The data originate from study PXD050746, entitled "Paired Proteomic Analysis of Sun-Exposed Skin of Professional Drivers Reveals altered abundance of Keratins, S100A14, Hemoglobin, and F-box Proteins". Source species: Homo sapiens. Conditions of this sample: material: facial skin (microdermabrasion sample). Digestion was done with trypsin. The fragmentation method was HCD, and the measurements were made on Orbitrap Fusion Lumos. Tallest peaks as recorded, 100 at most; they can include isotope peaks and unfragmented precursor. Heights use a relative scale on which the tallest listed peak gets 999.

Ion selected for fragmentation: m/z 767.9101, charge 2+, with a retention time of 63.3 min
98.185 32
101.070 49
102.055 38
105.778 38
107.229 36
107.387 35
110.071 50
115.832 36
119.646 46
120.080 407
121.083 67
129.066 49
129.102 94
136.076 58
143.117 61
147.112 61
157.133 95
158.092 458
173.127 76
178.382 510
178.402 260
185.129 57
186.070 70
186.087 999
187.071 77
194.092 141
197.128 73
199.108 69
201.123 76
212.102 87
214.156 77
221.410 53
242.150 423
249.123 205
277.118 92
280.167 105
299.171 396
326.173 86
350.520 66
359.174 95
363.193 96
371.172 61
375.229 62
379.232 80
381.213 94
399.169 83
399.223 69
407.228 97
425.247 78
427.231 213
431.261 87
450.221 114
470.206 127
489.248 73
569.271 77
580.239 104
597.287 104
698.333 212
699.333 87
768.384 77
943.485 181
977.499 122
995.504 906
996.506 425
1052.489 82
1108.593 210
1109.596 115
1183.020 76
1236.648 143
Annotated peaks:
| m/z | ion |
|---|---|
| 147.11 | y_1 |
| 363.19 | y_3 |
| 450.22 | y_4 |
| 597.29 | y_5 |
| 698.33 | y_6 |
| 995.50 | y_9 |
| 1108.59 | y_10 |
| 1236.65 | y_11 |
| 186.09 | b_2 |
| 299.17 | b_3 |
| 427.23 | b_4 |
| 129.10 | y_1-H2O |
| 977.50 | y_9-H2O |
| 489.25 | y_9-H2O 2+ |
| 158.09 | a_2 |
| 157.13 | internal AI-CO |
| 173.13 | internal TV-CO |
| 185.13 | internal AI |
| 199.11 | internal PT |
| 201.12 | internal TV |
| 214.16 | internal IQ-CO |
| 242.15 | internal IQ |
| 249.12 | internal TF |
| 399.22 | internal PTVT |
| 101.07 | imm(Q) |
| 102.06 | imm(E) |
| 120.08 | imm(F) |
| 121.08 | imm(F) 13C |
| 699.33 | y_6 13C |
| 996.51 | y_9 13C |
| 1109.60 | y_10 13C |
Proposed sequence: [Carbamidomethyl]-GAIQIPTVTFSSEK (more likely than not)